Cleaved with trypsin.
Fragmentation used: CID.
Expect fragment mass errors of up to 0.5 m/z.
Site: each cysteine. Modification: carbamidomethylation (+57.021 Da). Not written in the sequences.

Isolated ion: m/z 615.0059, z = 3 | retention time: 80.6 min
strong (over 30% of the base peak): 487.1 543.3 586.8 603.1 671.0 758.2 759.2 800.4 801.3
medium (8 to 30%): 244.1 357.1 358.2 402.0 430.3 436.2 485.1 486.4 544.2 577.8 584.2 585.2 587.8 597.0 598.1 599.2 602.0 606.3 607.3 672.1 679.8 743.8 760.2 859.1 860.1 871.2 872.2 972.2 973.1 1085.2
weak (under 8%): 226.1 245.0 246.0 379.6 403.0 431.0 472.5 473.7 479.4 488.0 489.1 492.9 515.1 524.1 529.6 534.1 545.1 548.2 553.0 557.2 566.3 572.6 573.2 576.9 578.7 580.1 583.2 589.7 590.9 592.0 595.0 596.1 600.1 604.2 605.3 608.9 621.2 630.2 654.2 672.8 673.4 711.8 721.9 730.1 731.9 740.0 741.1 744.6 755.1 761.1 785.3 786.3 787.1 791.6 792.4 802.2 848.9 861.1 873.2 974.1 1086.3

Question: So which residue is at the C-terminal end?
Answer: Lysine, K.

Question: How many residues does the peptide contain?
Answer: Its length is 16 residues.

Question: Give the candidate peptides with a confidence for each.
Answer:
* LCSQLQELISSVQLPK (99%)

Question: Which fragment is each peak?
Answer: y(2) = 244.1; y(3) = 357.1; y(4) = 485.1; y(5) = 584.2; y(6) = 671.0; y(7) = 758.2; y(8) = 871.2; y(8)(2+) = 436.2; y(10)(2+) = 557.2; y(14)(2+) = 785.3; b(5) = 602.0; b(6) = 730.1; b(7) = 859.1; b(8) = 972.2; b(8)(2+) = 487.1; b(9) = 1085.2; b(9)(2+) = 543.3; b(10)(2+) = 586.8; b(12)(2+) = 679.8; b(13)(2+) = 743.8; b(14)(2+) = 800.4; b(10)-18(2+) = 577.8; y(3)+i = 358.2; y(6)+i = 672.1; y(8)+i = 872.2; b(9)+i = 1086.3

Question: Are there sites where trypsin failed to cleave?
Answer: The peptide contains none.

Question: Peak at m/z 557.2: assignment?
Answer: The signal at m/z 557.2 is annotated y(10)(2+): the last 10 residues (ELISSVQLPK), charge 2+.

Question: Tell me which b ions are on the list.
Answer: b5, b6, b7, b8, b9, b10, b12, b13 and b14.